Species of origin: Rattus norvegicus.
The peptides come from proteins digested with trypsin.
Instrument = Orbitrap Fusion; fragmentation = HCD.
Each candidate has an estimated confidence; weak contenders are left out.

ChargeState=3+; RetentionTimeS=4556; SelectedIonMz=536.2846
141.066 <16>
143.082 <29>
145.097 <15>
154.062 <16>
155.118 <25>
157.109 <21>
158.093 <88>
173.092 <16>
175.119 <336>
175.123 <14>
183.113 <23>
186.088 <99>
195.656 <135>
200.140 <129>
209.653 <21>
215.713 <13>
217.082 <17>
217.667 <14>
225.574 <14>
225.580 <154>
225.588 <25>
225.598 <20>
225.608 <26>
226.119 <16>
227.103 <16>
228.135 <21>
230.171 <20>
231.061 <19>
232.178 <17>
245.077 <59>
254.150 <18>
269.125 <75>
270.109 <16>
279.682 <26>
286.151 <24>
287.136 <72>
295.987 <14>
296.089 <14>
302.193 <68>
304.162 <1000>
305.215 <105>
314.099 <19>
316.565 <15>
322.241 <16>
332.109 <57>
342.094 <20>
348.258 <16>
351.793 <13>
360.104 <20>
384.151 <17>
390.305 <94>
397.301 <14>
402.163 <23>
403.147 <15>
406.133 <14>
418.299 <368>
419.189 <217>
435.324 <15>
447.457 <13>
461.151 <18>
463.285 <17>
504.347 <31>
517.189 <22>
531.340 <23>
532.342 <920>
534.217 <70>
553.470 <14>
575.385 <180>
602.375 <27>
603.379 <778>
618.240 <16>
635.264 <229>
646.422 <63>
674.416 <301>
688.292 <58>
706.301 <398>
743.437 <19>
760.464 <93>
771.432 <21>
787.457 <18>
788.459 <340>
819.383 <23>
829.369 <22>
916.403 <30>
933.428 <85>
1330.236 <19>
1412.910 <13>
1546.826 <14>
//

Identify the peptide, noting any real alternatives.
(tmtpro)-INAANIATDDER (prob. 99%)

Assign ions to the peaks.
y2 at 304.162, b2 at 532.342, b3 at 603.379, y6 at 706.301, b1 at 418.299, b5 at 788.459, y1 at 175.119, b4 at 674.416, y5 at 635.264, y3 at 419.189, a3 at 575.385, internal NI-CO at 200.140, whole tag at 305.215, internal NA at 186.088, a1 at 390.305, a5 at 760.464, y1-NH3 at 158.093, y8 at 933.428, y2-NH3 at 287.136, y4 at 534.217, a4 at 646.422, internal DE at 245.077, y6-H2O at 688.292, internal TDD at 332.109, a2 at 504.347, y8-NH3 at 916.403, internal AA at 143.082, y2-H2O at 286.151, y3-NH3 at 402.163, y7 at 819.383, y4-NH3 at 517.189, internal NI at 228.135, y1-H2O at 157.109, b5-NH3 at 771.432, internal DDE-H2O at 342.094, internal DDE at 360.104, internal DD at 231.061, internal TDD-H2O at 314.099, internal TDDE at 461.151, internal TD at 217.082, internal AT at 173.092, y5-NH3 at 618.240, internal AT-CO at 145.097, internal ATDD at 403.147

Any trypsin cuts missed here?
None.

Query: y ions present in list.
y1, y2, y3, y4, y5, y6, y7 and y8.

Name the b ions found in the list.
b1, b2, b3, b4 and b5.

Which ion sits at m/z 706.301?
At m/z 706.301: y6, corresponding to the last 6 residues (ATDDER), charge 1+.